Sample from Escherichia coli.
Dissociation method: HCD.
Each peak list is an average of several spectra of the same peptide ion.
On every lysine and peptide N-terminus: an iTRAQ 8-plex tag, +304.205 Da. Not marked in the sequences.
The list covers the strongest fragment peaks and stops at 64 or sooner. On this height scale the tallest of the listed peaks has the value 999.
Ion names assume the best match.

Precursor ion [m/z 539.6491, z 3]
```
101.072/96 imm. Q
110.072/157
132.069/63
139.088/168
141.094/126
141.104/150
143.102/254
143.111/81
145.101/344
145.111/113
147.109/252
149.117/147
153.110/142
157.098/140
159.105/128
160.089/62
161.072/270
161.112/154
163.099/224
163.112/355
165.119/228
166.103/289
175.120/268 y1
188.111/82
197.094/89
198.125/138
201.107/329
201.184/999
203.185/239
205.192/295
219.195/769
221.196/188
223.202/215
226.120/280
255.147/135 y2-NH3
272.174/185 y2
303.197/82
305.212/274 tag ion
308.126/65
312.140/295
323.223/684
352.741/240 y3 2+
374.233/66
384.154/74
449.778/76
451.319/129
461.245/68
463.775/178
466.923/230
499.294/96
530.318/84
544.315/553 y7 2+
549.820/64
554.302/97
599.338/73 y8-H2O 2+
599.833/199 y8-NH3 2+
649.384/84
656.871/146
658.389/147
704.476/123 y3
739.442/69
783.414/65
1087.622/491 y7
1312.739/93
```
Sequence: PQPGNDKPR (confidence 99%)
Modifications: only the fixed ones; Monoisotopic mass: 1615.9256 Da; Explained intensity: 20%; Backbone bonds with an ion: 4 of 8; From protein: Dihydroorotate dehydrogenase (quinone) (pyrD, P0A7E1); Order not shown by the fragments: P1-Q2, P3-D6